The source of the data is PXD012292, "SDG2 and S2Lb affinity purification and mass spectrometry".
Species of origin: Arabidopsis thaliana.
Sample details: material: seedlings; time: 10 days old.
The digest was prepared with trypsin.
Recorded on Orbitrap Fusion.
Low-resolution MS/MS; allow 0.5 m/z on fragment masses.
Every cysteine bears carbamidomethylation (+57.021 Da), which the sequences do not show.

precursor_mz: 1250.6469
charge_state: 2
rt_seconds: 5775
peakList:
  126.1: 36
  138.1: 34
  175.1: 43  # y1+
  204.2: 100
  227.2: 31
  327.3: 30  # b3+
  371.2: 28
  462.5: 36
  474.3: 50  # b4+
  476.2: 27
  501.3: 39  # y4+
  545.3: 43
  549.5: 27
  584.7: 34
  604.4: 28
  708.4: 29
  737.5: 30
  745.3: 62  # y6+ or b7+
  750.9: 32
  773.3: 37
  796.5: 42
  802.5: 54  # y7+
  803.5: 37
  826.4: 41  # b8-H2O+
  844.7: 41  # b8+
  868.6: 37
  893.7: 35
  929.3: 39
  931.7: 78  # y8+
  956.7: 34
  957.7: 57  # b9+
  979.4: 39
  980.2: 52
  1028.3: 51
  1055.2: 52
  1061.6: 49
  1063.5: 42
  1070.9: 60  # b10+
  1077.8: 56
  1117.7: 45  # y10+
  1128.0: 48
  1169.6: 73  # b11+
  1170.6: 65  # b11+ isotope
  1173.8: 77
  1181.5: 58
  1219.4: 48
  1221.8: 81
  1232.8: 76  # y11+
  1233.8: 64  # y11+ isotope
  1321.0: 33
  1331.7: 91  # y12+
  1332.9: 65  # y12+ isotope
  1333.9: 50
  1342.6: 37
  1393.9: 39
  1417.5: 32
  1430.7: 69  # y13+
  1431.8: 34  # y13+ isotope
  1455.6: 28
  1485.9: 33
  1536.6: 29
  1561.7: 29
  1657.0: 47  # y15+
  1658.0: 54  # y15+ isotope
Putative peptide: VLNM[Oxidation]VDGVLLVVDSVEGPM[Oxidation]PQTR
Estimated confidence: 0.99
PTMs: oxidation on M4 and oxidation on M19
Elemental formula: C107H182N28O36S2
Calculated monoisotopic mass: 2499.2713 Da
Error: +3.2 ppm
Intensity explained: 42%
Bonds covered: 12 of 22
Residues the ladder does not order: V1-N3, V5-V8, S14-V15, G17-M19, P20-T22